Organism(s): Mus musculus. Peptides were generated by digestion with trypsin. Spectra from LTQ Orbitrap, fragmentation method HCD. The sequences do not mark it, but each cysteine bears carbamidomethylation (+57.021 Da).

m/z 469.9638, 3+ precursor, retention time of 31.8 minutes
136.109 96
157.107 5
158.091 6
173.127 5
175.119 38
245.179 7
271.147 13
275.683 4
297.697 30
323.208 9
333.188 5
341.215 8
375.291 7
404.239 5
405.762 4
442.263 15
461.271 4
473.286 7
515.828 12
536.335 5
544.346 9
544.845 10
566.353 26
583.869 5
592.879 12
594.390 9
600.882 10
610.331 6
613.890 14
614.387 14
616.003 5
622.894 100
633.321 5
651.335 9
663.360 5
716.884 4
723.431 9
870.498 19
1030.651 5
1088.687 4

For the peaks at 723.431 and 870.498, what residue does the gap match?
gap=147.067; residue=phenylalanine (F); residue mass=147.068

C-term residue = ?
Arginine, R.

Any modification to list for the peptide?
Yes. Mods: a deuterated dimethyl label on the N-terminus, a deuterated dimethyl label on K4 and a deuterated dimethyl label on K8.

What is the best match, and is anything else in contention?
[Dimethyl:2H(4)]-MLTK[Dimethyl:2H(4)]FETK[Dimethyl:2H(4)]SAR 0.90

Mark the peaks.
136.11: a1
157.11: y1-18
158.09: y1-17
175.12: y1
297.70: y5(2+)
333.19: y3
375.29: int LTK[Dimethyl:2H(4)]
515.83: y8(2+)
566.35: y9(2+)
594.39: y5
613.89: y10-18(2+)
614.39: y10-17(2+)
622.89: y10(2+)
723.43: y6
870.50: y7
1030.65: y8

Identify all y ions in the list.
y1, y3, y5, y6, y7, y8, y9 and y10.

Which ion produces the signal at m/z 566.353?
The annotation at m/z 566.353 is y9(2+), which stands for the last 9 residues (TKFETKSAR), charge 2+.